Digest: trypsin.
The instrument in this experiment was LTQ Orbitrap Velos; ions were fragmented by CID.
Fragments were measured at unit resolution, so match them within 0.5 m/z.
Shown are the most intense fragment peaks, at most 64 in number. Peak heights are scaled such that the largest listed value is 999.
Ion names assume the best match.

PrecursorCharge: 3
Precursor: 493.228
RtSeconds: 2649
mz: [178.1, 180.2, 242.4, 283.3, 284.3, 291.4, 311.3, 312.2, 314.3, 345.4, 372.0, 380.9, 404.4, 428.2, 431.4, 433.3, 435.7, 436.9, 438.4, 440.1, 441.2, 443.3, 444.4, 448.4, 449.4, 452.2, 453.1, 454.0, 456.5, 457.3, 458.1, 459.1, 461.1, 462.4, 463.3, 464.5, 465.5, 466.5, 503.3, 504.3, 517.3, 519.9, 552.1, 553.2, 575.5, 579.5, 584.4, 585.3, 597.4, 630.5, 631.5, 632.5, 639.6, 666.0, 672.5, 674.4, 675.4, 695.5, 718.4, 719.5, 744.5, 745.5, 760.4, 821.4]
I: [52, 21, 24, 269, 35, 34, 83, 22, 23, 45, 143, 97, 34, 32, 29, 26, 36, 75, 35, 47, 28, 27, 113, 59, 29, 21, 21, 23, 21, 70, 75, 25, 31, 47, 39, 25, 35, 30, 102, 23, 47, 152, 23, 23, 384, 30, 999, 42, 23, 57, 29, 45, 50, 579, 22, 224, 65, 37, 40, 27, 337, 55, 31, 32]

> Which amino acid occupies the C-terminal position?
Lysine [K].

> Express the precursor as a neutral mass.
The value is 1476.662 Da, the product of (m/z − 1.00728) and 3.

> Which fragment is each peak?
* 503.3 = y4
* 760.4 = y6 +EK
* 380.9 = y6^2+
* 519.9 = y8^2+ +YD
* 584.4 = y9^2+ +E
* 666.0 = y10^2+ +Y
* 444.4 = y10^3+
* 311.3 = b2 +FY
* 718.4 = b5 +EYD
* 372.0 = y6-H2O^2+
* 575.5 = y9-H2O^2+
* 283.3 = a2
* 504.3 = y4 iso1

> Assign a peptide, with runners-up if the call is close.
1. FYEYDEKPVC[Carbamidomethyl]K, probability 0.99

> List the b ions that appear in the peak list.
b2 and b5.

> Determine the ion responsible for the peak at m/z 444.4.
The annotation at m/z 444.4 is y10^3+, which stands for the last 10 residues (YEYDEKPVCK), charge 3+.

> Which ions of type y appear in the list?
y4, y6, y8, y9 and y10.